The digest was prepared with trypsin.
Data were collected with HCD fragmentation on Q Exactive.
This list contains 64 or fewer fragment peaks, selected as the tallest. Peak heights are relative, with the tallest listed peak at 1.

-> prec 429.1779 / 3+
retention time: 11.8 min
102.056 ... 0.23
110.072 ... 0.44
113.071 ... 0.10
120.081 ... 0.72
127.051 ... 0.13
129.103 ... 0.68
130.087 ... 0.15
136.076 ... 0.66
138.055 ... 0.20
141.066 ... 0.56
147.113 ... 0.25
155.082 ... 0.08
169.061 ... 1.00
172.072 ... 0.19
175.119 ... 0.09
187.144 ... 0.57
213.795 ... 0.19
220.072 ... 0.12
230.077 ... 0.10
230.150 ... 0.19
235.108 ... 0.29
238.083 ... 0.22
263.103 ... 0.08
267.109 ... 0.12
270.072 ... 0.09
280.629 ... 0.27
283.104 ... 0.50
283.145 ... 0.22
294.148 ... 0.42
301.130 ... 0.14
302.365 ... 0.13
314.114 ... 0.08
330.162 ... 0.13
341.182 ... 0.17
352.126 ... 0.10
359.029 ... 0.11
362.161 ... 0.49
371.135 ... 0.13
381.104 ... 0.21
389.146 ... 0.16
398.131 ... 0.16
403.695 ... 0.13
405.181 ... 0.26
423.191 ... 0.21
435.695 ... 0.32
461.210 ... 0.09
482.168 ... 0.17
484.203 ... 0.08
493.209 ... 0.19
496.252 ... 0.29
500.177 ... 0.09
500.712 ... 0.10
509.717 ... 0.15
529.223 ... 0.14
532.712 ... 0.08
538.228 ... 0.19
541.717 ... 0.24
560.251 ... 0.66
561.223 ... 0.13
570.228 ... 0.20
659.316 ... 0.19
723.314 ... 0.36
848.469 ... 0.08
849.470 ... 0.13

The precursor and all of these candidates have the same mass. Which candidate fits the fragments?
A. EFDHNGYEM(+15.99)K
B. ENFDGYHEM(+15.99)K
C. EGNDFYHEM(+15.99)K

C fits best.

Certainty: confident
Marked peaks:
m/z 147.113: y1
m/z 294.148: y2
m/z 423.191: y3
m/z 560.251: y4
m/z 280.629: y4²⁺
m/z 723.314: y5
m/z 362.161: y5²⁺
m/z 435.695: y6²⁺
m/z 493.209: y7²⁺
m/z 129.103: y1-H2O
m/z 130.087: y1-NH3
m/z 230.150: y2-CH4SO
m/z 405.181: y3-H2O
m/z 496.252: y4-CH4SO
m/z 659.316: y5-CH4SO
m/z 330.162: y5-CH4SO²⁺
m/z 403.695: y6-CH4SO²⁺
m/z 461.210: y7-CH4SO²⁺
m/z 484.203: y7-H2O²⁺
m/z 541.717: y8-NH3²⁺
m/z 570.228: y9-NH3²⁺
m/z 169.061: b2-H2O
m/z 283.104: b3-H2O
m/z 398.131: b4-H2O
m/z 102.056: a1
m/z 172.072: internal-GN
m/z 230.077: internal-ND
m/z 235.108: internal-DF-CO
m/z 263.103: internal-DF
m/z 267.109: internal-HE
m/z 301.130: internal-YH
m/z 110.072: immonium H
m/z 120.081: immonium F
m/z 136.076: immonium Y